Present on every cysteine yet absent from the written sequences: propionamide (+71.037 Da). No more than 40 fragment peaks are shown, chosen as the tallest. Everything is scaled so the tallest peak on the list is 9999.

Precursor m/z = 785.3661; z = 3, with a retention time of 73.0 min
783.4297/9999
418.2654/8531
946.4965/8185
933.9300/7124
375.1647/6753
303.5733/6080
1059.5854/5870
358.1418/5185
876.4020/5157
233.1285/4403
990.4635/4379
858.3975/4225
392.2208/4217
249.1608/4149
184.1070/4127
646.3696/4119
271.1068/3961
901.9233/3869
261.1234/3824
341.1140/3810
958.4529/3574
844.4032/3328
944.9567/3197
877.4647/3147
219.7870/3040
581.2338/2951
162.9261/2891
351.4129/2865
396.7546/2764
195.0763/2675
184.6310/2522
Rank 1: NPYLDSM[+15.9949]DEDVLYHLDLGTK
Assignment confidence: 0.90
Alternative assignments: none
Modified residues: oxidation on M7; Elemental formula: C103H156N24O37S; Calculated mass: 2353.0784 Da; Precursor mass error: -0.8 ppm; Bonds covered: 8 of 19; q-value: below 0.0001; Source protein: Uridine phosphorylase (UPP2, A0AAF6DLQ4); Residues: 69-88; Order taken from the database: N1-Y3, S6-V11, L15-D16, L17-K20
Assigned peaks: y4 at 418.2654; y6 at 646.3696; y7 at 783.4297; y7 2+ at 392.2208; y8 at 946.4965; y9 at 1059.5854; y15 2+ at 876.4020; y16 2+ at 933.9300; y17 2+ at 990.4635; b3 at 375.1647; y16-CH4SO 2+ at 901.9233; b2-NH3 at 195.0763; b3-NH3 at 358.1418; a2 at 184.1070; int(PY-CO) at 233.1285; int(PY) at 261.1234

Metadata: The sample was taken from Bos taurus. Conditions of this sample: strain: German Holstein; material: kidney cortex and medulla; medium: total mixed ration, 15% crude protein. Peptides were produced with trypsin as the protease. MS instrument: Q Exactive HF.